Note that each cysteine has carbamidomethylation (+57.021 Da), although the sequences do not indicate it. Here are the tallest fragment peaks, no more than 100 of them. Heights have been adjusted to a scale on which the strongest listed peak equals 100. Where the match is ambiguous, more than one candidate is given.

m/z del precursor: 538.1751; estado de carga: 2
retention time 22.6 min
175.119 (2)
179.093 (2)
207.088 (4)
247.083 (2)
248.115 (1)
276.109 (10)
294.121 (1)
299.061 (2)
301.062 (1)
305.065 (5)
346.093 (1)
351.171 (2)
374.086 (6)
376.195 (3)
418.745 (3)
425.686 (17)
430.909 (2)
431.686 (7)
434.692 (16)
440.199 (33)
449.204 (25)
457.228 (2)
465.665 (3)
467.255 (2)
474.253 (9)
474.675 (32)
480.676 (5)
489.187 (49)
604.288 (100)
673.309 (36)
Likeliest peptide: S(ph)HS(ph)PMSNR, 99%
Modified residues: phosphorylation on S1 and phosphorylation on S3 | Formula: C35H60N14O19P2S | Theoretical neutral mass: 1074.3355 Da | Share of listed intensity explained: 54% | Backbone bonds with an ion: 4 of 7 | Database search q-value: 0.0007 | Protein match: Transformer-2 protein homolog alpha (Tra2a, Q6PFR5) | Residues: 96-103 | Taxon: Mus musculus | Order not fixed by the main ion series: S1-H2, P4-M5, S6-N7
Interpreted peaks: y1 175.119, y3 376.195, y5 604.288, b2 305.065, y6-98 673.309, b2-98 207.088, b3-98 374.086, parent-98(2+) 489.187

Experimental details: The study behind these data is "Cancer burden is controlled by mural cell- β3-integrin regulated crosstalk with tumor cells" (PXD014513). The sample was sourced from Mus musculus. Sample details: extract: TiO2 phosphopeptide enrichment. Protease for the digest: trypsin. Acquired on Q Exactive Plus.